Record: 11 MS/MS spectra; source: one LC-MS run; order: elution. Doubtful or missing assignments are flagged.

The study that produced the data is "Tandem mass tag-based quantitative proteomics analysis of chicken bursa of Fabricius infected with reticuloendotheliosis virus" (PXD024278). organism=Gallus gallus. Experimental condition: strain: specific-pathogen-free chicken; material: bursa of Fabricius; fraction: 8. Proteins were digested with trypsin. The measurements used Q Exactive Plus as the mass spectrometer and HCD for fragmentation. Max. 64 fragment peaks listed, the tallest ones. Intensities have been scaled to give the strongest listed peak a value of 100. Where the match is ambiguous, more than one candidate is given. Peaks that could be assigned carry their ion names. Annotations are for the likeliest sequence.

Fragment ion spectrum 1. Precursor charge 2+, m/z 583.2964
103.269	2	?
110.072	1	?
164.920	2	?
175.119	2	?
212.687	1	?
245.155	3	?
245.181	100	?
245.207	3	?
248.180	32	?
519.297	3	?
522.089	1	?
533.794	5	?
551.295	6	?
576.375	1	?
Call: unidentified

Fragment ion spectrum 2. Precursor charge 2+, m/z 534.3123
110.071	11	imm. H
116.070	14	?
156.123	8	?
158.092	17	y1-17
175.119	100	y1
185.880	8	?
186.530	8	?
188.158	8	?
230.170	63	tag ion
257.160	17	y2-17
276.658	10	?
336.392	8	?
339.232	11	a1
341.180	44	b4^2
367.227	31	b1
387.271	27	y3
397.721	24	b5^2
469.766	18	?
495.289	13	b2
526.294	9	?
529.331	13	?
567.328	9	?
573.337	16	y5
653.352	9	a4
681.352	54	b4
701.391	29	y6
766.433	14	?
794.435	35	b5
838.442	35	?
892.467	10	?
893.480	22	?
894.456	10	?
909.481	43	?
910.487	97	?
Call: (tmt)-HQGELVR
Estimated confidence: 75%

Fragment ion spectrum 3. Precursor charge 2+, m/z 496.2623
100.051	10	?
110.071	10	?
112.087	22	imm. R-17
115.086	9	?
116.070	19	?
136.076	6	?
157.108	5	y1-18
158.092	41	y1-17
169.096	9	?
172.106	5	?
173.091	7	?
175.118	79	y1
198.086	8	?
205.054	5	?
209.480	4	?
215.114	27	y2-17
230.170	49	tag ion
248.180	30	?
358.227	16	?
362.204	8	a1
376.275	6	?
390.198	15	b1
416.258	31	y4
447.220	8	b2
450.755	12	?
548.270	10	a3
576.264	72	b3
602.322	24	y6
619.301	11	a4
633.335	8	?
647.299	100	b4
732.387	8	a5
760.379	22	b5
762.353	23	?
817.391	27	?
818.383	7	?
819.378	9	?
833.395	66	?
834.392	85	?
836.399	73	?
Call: (tmt)-C(cam)GEALGR
Estimated confidence: 90%

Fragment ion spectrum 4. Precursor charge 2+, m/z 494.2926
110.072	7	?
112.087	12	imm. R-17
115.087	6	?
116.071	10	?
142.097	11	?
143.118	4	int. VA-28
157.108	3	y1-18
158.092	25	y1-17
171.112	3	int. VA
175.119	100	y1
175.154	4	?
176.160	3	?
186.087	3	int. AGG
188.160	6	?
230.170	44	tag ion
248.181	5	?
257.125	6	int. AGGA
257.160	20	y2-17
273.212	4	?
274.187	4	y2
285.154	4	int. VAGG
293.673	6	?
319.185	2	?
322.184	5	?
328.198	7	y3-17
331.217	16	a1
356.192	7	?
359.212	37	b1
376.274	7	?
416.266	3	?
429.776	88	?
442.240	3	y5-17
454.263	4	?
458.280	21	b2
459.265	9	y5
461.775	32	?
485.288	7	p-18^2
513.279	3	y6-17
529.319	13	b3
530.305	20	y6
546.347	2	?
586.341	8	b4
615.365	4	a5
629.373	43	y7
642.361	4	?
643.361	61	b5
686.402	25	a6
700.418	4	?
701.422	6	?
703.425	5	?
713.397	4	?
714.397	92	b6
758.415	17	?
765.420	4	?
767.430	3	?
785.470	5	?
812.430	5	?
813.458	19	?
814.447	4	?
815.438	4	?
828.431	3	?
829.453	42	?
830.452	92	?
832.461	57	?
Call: (tmt)-EVAGGAVR
Estimated confidence: 90%
Also possible: (tmt)-EVANAVR, probability 5%
Another sequence also explains some of the peaks.

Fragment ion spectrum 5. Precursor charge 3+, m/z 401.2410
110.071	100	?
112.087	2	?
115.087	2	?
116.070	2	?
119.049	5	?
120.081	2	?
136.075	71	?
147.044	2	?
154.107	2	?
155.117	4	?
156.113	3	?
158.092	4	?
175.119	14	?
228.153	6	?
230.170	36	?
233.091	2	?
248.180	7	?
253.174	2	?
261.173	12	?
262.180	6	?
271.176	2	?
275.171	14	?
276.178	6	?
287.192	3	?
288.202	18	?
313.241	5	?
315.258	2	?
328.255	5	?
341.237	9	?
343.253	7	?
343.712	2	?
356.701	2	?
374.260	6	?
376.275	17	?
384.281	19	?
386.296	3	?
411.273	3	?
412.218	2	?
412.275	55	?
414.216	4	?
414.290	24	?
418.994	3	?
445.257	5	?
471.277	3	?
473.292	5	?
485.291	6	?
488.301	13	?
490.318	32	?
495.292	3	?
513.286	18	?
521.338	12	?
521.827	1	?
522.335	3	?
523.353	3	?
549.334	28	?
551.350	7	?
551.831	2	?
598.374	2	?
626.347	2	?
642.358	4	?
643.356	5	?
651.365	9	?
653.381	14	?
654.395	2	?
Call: no confident match

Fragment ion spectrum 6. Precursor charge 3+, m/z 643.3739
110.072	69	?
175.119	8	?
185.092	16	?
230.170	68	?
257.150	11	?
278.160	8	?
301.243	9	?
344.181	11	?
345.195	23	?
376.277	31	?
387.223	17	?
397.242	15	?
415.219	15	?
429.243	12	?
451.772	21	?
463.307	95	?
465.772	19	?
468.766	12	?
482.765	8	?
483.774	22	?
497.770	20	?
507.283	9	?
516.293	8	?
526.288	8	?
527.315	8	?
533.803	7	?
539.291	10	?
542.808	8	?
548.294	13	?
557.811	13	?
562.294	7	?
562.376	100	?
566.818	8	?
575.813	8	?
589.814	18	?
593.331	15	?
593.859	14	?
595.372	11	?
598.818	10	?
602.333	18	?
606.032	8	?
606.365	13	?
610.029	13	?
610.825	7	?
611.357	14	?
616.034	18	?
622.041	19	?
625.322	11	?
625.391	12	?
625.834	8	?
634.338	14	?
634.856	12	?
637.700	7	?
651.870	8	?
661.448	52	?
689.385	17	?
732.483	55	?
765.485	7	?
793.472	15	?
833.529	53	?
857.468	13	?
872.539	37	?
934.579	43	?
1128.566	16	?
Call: no reliable match

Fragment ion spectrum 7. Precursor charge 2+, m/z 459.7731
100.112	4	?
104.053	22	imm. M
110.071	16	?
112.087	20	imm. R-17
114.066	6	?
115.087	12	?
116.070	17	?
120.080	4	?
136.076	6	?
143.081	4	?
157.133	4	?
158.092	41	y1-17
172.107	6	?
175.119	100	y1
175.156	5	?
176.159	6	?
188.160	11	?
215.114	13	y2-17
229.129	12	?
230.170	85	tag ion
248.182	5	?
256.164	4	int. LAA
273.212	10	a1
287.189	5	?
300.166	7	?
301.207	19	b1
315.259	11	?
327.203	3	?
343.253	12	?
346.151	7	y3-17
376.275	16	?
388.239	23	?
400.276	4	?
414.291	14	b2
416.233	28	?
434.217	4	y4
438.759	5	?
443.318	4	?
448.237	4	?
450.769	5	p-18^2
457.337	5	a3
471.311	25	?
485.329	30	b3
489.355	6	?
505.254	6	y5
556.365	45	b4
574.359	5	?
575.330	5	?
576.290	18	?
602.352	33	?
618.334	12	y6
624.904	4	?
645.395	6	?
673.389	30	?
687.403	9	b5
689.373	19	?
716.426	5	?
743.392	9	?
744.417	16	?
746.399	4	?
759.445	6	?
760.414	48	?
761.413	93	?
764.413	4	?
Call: (tmt)-ALAAMGR
Estimated confidence: 85%

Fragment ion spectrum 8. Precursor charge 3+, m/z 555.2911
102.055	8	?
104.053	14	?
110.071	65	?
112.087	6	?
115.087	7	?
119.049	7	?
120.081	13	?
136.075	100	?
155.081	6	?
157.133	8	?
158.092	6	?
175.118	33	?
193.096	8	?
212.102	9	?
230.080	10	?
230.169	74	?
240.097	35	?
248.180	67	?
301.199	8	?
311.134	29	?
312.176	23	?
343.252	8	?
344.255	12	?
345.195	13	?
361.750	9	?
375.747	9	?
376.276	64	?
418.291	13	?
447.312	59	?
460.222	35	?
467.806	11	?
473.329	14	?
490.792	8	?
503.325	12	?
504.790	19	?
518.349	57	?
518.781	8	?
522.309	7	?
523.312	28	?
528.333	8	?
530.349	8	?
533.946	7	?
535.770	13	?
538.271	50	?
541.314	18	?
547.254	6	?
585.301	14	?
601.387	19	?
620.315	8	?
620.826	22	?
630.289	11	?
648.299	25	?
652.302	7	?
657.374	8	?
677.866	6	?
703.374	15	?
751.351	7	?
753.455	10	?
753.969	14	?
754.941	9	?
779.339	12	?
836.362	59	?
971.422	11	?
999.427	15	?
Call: no peptide assigned

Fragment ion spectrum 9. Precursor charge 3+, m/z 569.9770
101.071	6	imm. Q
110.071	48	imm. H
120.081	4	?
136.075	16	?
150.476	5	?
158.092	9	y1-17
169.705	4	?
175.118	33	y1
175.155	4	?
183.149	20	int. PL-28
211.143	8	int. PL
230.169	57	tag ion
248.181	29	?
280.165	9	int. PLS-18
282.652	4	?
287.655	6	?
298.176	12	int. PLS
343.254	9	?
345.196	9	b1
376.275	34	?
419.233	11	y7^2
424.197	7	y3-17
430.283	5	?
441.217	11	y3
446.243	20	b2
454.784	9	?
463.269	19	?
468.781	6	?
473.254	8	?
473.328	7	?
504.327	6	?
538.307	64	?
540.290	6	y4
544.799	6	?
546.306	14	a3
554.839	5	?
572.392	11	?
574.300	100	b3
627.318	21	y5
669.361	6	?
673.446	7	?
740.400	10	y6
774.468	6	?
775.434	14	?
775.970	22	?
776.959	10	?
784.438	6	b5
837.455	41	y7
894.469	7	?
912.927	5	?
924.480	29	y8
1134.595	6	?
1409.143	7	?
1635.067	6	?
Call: (tmt)-DTQPLSPISVHER
Estimated confidence: 99%

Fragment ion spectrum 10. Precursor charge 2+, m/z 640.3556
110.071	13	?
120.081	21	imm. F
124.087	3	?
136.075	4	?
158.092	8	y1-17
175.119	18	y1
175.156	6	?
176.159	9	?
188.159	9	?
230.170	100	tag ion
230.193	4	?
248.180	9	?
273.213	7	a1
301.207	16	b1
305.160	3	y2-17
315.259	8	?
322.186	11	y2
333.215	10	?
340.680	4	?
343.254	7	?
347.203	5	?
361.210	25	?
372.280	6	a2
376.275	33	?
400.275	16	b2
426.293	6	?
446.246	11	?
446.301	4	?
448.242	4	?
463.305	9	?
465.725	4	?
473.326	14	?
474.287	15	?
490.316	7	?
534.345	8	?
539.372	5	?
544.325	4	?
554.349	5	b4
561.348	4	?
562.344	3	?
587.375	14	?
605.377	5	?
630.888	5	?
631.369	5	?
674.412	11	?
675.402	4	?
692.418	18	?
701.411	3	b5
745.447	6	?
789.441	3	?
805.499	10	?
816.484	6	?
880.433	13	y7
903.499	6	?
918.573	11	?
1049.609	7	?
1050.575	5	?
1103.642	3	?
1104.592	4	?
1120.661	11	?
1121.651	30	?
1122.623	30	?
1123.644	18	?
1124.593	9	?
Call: (tmt)-AVPGFQEFR
Estimated confidence: 80%

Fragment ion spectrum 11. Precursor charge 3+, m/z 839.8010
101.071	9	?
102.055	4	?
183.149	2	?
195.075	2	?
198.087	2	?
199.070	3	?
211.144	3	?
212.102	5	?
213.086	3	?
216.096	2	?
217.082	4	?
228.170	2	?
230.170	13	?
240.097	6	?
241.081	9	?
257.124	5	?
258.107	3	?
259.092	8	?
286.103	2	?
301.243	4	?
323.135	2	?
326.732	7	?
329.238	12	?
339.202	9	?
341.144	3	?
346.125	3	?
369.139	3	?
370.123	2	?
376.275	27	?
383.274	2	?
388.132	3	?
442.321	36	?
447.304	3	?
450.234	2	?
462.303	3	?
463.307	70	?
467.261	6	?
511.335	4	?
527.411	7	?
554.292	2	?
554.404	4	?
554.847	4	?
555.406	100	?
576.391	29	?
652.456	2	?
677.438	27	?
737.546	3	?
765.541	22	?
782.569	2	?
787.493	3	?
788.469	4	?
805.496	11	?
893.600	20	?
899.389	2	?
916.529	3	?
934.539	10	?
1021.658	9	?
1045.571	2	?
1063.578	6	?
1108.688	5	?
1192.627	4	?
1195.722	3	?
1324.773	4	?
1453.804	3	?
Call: unknown